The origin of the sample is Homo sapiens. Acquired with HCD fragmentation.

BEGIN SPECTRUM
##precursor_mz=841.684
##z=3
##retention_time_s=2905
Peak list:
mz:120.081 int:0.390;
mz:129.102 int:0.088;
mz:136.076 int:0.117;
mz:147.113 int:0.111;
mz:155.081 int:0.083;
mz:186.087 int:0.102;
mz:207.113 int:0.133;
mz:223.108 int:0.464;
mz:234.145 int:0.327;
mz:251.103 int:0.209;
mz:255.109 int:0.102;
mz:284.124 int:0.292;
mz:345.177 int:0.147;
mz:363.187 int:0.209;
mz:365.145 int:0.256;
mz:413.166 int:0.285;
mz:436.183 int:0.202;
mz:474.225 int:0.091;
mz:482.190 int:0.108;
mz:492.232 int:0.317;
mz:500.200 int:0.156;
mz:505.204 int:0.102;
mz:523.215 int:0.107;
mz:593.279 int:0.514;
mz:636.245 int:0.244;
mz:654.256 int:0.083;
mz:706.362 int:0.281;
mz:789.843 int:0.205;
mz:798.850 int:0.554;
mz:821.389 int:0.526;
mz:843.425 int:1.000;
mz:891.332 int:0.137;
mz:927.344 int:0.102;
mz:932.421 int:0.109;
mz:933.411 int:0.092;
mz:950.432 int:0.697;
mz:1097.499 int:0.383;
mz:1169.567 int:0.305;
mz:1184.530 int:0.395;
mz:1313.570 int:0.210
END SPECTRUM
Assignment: SYNASMADSPGEESFEDLTEESK
Reliability: 99%
Molecular formula: C104H155N25O46S | Calculated mass: 2522.0279 Da | Matched intensity: 82% | Cleavages seen: 17 of 22 | Precursor neutral mass: 2522.030 Da
Identified fragments: immonium F (120.081), y1-H2O (129.102), immonium Y (136.076), y1 (147.113), internal PG (155.081), internal NA (186.087), a2 (223.108), y2 (234.145), b2 (251.103), internal PGE (284.124), y3-H2O (345.177), y3 (363.187), b3 (365.145), internal PGEE (413.166), b4 (436.183), y4 (492.232), internal PGEES (500.200), b5-H2O (505.204), b5 (523.215), y5 (593.279), b6-H2O (636.245), b6 (654.256), y6 (706.362), y14-H2O^2 (789.843), y14^2 (798.850), y7 (821.389), b9 (927.344), y8-H2O (932.421), y8-NH3 (933.411), y8 (950.432), y9 (1097.499), y10 (1184.530), y11 (1313.570)